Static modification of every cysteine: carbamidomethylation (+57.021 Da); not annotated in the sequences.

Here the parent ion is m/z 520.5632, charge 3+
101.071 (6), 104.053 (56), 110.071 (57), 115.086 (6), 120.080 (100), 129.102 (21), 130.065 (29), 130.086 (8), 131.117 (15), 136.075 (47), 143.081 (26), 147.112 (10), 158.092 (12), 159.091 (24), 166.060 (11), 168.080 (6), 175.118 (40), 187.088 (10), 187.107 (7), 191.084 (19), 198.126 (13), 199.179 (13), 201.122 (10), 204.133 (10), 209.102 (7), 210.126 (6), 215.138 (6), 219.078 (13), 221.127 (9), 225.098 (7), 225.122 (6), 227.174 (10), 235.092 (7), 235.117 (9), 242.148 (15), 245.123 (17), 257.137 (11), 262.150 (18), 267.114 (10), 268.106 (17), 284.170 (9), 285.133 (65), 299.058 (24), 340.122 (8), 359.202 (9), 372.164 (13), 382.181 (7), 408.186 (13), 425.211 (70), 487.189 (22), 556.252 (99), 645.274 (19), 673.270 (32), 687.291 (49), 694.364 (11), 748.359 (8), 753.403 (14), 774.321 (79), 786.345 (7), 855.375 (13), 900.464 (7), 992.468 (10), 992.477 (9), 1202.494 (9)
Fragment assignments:
y1 175.118
y2 262.150
y3 425.211
y4 556.252
y5 687.291
y6 774.321
b2 285.133
b3 372.164
b4 487.189
b5 673.270
b6 786.345
y1-17 158.092
y2-17 245.123
y3-17 408.186
b4-18(2+) 235.092
b7-18 855.375
a2 257.137
a5 645.274
internal-SM-28 191.084
internal-LS 201.122
internal-SM 219.078
internal-HS 225.098
internal-HSD 340.122
immonium M 104.053
immonium H 110.071
immonium F 120.080
immonium Y 136.075
immonium W 159.091
Best candidate: FHSDWLSMMYSR (high)
Mods: none; Formula: C70H98N18O19S2; Monoisotopic mass: 1558.6697 Da; Cleavages seen: 10 of 11

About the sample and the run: The protease used was trypsin. Spectrometer: Q Exactive. Fragments with a clear isotope pattern were recalculated as singly charged ions.